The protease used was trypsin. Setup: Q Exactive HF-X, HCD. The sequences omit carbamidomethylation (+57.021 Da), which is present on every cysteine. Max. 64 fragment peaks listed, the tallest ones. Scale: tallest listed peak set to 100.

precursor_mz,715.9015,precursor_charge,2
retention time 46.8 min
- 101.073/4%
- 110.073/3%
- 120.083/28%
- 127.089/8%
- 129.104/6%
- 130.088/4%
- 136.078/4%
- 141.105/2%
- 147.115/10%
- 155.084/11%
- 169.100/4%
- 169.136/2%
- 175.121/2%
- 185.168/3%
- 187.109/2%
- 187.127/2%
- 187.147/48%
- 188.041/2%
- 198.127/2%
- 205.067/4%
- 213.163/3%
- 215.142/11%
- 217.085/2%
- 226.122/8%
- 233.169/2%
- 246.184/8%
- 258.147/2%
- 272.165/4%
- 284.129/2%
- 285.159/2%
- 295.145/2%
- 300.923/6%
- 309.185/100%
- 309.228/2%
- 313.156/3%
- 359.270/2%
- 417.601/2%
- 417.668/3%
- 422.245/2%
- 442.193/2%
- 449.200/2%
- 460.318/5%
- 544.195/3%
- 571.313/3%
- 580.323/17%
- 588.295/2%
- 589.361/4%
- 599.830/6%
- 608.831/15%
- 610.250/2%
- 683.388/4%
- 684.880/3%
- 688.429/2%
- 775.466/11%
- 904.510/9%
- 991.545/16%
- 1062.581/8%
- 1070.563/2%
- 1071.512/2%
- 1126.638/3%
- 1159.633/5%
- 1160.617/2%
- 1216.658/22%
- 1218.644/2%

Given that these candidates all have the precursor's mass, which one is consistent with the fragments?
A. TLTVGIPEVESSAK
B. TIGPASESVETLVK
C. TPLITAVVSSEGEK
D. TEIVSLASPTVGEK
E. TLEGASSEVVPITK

It is B, TIGPASESVETLVK.

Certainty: 99%
What each peak is: y1 at 147.115, y2 at 246.184, y3 at 359.270, y4 at 460.318, y5 at 589.361, y6 at 688.429, y7 at 775.466, y8 at 904.510, y9 at 991.545, y10 at 1062.581, y11 at 1159.633, y11^2 at 580.323, y12 at 1216.658, y12^2 at 608.831, b2 at 215.142, b3 at 272.165, y1-H2O at 129.104, y1-NH3 at 130.088, y11-H2O^2 at 571.313, y12-H2O^2 at 599.830, b5-H2O at 422.245, a2 at 187.147, int GP-CO at 127.089, int PA-CO at 141.105, int GP at 155.084, int PA at 169.100, int LV-CO at 185.168, int SV at 187.109, int LV at 213.163, int SE at 217.085, int GPA at 226.122, int GPAS at 313.156